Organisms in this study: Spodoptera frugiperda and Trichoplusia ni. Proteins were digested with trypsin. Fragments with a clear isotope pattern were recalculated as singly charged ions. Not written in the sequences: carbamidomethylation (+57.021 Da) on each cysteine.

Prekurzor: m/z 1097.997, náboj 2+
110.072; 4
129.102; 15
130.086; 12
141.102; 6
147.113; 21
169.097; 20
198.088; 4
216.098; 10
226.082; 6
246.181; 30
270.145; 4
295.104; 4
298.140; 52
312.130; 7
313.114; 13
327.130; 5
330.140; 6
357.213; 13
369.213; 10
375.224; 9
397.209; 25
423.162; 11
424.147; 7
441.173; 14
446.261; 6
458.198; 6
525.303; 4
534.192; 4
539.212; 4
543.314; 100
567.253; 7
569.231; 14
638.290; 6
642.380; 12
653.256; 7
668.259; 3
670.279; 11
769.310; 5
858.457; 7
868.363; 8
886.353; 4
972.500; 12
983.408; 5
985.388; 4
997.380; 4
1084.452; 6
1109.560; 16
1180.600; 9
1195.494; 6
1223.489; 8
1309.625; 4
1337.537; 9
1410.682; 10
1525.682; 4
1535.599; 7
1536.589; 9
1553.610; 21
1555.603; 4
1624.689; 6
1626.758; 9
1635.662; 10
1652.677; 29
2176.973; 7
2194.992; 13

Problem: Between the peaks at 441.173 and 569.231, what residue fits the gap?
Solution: The spacing of 128.058 matches glutamine (Q), whose residue mass is 128.059.

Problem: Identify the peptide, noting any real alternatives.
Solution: (-17.03)-QNSQQTDTEAHNSEVPAEVK
Confidence: high, 99%

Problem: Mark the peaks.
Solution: 110.072 Imm-H, 129.102 y1-18, 130.086 y1-17, 141.102 int(PA-28), 147.113 y1, 169.097 int(PA), 198.088 a2, 216.098 int(SQ), 226.082 b2, 246.181 y2, 295.104 b3-18, 298.140 int(PAE), 312.130 int(NSQ-18), 313.114 b3, 330.140 int(NSQ), 357.213 y3-18, 375.224 y3, 397.209 int(EVPA), 423.162 b4-18, 424.147 b4-17, 441.173 b4, 446.261 y4, 458.198 int(NSQQ), 525.303 y5-18, 543.314 y5, 569.231 b5, 642.380 y6, 653.256 b6-17, 670.279 b6, 858.457 y8, 886.353 b8, 972.500 y9, 997.380 b9-18, 1109.560 y10, 1180.600 y11, 1195.494 a11, 1223.489 b11, 1337.537 b12, 1410.682 y13, 1535.599 b14-18, 1536.589 b14-17, 1553.610 b14, 1624.689 a15, 1626.758 y15, 1635.662 b15-17, 1652.677 b15, 2194.992 parent

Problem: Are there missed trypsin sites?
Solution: Zero.